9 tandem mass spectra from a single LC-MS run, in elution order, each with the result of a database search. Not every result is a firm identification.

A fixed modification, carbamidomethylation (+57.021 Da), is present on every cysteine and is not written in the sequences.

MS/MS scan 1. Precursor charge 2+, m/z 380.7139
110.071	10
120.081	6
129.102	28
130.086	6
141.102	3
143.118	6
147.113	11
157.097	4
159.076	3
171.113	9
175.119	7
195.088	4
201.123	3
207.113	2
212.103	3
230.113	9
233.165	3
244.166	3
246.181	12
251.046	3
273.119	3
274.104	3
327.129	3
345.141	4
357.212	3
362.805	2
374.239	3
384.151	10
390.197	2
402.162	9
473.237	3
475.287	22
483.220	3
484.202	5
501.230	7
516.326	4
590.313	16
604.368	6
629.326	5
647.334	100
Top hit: IGDTQVK
Confidence: 98%
Formula: C32H57N9O12
Theoretical neutral mass: 759.4127 Da
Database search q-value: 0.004
Stretches of unproven order: none
Fragment ions:
- y_6, 647.334
- y_1-H2O, 129.102
- y_4, 475.287
- y_5, 590.313
- y_2, 246.181
- y_1, 147.113
- b_2, 171.113
- internal TQ, 230.113
- internal GDTQ, 402.162
- y_1-NH3, 130.086
- a_2, 143.118
- y_6-H2O, 629.326
- internal DTQ, 345.141
- y_3-NH3, 357.212
- internal GDT, 274.104
- internal DTQ-H2O, 327.129
- y_3, 374.239
- internal TQ-H2O, 212.103

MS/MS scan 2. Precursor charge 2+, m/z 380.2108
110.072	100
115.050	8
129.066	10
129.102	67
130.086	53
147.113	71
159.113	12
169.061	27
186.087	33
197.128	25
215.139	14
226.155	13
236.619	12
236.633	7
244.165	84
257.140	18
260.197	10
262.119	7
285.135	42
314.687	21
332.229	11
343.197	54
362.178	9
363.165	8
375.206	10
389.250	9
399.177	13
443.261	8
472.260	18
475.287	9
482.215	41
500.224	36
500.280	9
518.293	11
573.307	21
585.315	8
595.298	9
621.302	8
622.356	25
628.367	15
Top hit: no confident match

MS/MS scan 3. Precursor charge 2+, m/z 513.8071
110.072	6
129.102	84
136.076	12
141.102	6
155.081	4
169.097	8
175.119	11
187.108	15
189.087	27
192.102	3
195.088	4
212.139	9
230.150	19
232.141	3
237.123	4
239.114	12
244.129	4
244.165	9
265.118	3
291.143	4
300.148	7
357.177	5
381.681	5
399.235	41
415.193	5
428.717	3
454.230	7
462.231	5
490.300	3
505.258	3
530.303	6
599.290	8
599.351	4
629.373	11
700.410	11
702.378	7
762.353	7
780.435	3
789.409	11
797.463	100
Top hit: TKPAVNQIR
Confidence: 95%
Formula: C44H79N15O13
Theoretical neutral mass: 1025.5982 Da
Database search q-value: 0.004
Stretches of unproven order: T1-K2, N6-I8
Fragment ions:
- y_7, 797.463
- y_7²⁺, 399.235
- b_2, 230.150
- y_1, 175.119
- y_6, 700.410
- y_5, 629.373
- b_2-H2O, 212.139
- internal PA, 169.097
- y_4, 530.303
- internal PA-CO, 141.102
- y_7-NH3, 780.435

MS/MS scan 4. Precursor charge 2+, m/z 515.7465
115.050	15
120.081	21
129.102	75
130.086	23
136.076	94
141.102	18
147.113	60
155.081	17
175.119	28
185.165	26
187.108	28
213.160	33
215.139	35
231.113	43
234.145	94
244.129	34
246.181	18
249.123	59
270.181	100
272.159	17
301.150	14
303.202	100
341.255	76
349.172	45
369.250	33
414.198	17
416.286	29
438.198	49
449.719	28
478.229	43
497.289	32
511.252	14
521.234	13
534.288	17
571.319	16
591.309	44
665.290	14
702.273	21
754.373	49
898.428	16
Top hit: EFYK[+114.0429]DSK
Confidence: 95%
Formula: C46H67N11O16
Theoretical neutral mass: 1029.4767 Da
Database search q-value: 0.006
Stretches of unproven order: E1-F2
Fragment ions:
- y_2, 234.145
- imm Y, 136.076
- y_1-H2O, 129.102
- y_1, 147.113
- a_2, 249.123
- y_5, 754.373
- y_3, 349.172
- y_4, 591.309
- y_1-NH3, 130.086
- imm F, 120.081
- b_4-NH3, 665.290
- internal YK[+114.0429]D, 521.234

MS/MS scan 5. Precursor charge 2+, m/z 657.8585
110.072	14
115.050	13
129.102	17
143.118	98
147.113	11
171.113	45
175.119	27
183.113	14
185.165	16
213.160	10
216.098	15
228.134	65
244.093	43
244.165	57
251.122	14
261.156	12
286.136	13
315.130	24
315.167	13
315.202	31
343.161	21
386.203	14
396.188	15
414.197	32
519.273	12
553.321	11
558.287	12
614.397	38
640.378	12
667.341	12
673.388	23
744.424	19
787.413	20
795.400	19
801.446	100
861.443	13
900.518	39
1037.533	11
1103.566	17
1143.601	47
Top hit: no peptide assigned
Some peaks fit a peptide that may have been co-isolated: AVGGEVGASSALAPK/2 at m/z 657.36, with y_1 147.113, b_2 171.113, b_3 228.134, y_2 244.165, y_3 315.202, b_5 414.197, y_7 673.388, y_8 744.424, y_9 801.446, y_10 900.518, y_13 1143.601

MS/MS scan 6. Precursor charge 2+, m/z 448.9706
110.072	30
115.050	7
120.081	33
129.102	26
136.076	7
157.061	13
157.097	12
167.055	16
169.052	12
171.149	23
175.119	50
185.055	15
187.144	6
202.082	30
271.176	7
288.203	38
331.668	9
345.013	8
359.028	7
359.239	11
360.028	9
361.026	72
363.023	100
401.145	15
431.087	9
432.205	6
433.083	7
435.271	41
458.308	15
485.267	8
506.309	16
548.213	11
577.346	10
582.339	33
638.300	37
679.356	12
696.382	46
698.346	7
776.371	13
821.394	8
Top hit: no reliable match

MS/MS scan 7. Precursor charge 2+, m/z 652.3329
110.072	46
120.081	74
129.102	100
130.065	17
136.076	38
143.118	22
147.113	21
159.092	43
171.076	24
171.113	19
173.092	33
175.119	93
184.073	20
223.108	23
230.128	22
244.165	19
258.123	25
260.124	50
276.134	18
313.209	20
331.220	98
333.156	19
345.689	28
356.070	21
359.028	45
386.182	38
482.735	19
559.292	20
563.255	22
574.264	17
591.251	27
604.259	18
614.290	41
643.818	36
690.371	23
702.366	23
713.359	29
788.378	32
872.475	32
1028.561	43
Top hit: WAQLDMIDRR
Confidence: 90%
Formula: C56H90N18O16S
Theoretical neutral mass: 1302.6503 Da
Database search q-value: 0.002
Stretches of unproven order: L4-D5, M6-D8
Fragment ions:
- y_2, 331.220
- y_1, 175.119
- imm W, 159.092
- b_5, 614.290
- b_3, 386.182
- precursor-NH3²⁺, 643.818
- y_6-NH3, 788.378
- y_5²⁺, 345.689
- b_2, 258.123
- y_5, 690.371
- a_2, 230.128
- y_9²⁺, 559.292
- y_2-H2O, 313.209

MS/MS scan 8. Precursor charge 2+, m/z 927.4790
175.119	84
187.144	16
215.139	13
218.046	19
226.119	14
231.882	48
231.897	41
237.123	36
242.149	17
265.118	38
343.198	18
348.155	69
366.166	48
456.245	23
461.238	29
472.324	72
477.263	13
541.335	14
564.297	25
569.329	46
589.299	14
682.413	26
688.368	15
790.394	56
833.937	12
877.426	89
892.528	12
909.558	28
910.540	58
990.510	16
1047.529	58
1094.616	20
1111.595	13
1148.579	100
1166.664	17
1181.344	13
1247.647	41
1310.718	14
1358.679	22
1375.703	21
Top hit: no peptide assigned

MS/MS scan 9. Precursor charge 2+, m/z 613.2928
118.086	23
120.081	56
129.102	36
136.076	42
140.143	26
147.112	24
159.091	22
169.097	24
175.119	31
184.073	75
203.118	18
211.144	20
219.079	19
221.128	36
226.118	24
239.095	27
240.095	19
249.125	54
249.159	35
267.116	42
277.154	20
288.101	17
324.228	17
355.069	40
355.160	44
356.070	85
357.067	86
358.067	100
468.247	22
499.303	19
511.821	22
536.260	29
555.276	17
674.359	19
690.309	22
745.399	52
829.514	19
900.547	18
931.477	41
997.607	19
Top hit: M[+15.9949]FWAAWIER
Confidence: 70%
Fragment ions:
- imm F, 120.081
- y_6, 745.399
- a_2, 267.116
- y_7, 931.477
- y_1, 175.119
- imm W, 159.091
- y_5, 674.359

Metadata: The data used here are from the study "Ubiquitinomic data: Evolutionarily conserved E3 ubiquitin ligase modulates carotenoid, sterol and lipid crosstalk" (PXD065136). Organism of origin: Phaffia rhodozyma. Recorded for this sample: strain: CBS 6938; genotype: wild type; material: cells; time: 12 h culture; extract: K-ε-GG ubiquitin remnant peptide enrichment. Proteolytic enzyme: trypsin. Run on Q Exactive HF-X, fragmented with HCD.